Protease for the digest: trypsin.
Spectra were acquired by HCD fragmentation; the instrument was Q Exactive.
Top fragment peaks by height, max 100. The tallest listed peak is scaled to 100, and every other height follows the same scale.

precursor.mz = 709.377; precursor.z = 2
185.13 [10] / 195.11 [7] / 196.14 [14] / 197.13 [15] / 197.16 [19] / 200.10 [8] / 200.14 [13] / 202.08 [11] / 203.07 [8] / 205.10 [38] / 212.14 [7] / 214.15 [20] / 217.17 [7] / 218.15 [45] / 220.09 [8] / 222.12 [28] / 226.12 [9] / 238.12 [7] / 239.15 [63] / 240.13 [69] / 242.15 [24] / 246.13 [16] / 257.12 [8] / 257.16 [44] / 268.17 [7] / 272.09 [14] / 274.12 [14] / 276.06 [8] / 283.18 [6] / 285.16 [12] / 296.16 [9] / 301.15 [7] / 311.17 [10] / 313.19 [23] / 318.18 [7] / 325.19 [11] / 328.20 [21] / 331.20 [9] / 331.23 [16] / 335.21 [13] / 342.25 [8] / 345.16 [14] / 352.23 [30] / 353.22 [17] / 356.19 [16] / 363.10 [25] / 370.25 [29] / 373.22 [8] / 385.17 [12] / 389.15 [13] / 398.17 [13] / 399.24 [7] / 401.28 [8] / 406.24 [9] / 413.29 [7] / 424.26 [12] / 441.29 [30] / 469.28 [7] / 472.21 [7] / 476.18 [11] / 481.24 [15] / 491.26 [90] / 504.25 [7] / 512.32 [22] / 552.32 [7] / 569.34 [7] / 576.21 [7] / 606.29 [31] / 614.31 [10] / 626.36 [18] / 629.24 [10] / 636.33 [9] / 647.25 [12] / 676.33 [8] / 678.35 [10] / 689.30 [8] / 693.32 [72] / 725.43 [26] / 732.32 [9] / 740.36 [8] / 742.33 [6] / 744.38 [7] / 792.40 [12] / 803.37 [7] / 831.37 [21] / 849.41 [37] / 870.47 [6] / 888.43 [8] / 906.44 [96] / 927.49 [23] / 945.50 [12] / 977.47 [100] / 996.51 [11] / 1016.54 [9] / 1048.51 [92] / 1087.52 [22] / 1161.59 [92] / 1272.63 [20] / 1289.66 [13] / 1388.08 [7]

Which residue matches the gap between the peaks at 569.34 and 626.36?
A difference of 57.02 is observed; it matches glycine (G), residue mass 57.02.

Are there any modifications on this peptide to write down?
Yes, specifically carbamidomethylation on C11.

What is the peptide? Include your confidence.
KQLAAGGVSDC[Carbamidomethyl]LAK
Chance of being right: 0.99

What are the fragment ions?
185.13 [internal-LA], 200.10 [internal-AAG], 200.14 [y2-H2O], 203.07 [internal-SD], 214.15 [internal-QL-CO], 218.15 [y2], 239.15 [b2-H2O], 240.13 [b2-NH3], 242.15 [internal-QL], 246.13 [internal-C[Carbamidomethyl]L-CO], 257.12 [internal-AAGG], 257.16 [b2], 274.12 [internal-C[Carbamidomethyl]L], 276.06 [internal-DC[Carbamidomethyl]], 285.16 [internal-AGGV], 301.15 [internal-GGVS], 313.19 [internal-QLA], 331.23 [y3], 342.25 [a3], 345.16 [internal-C[Carbamidomethyl]LA], 352.23 [b3-H2O], 353.22 [b3-NH3], 363.10 [internal-SDC[Carbamidomethyl]], 370.25 [b3], 389.15 [internal-DC[Carbamidomethyl]L], 413.29 [a4], 424.26 [b4-NH3], 441.29 [b4], 476.18 [internal-SDC[Carbamidomethyl]L], 491.26 [y4], 512.32 [b5], 552.32 [b6-NH3], 569.34 [b6], 606.29 [y5], 626.36 [b7], 636.33 [b13^2+], 693.32 [y6], 725.43 [b8], 792.40 [y7], 849.41 [y8], 888.43 [y9-H2O], 906.44 [y9], 927.49 [b10], 977.47 [y10], 1048.51 [y11], 1087.52 [b11], 1161.59 [y12], 1272.63 [y13-NH3], 1289.66 [y13]

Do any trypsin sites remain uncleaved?
1 in total, after K1.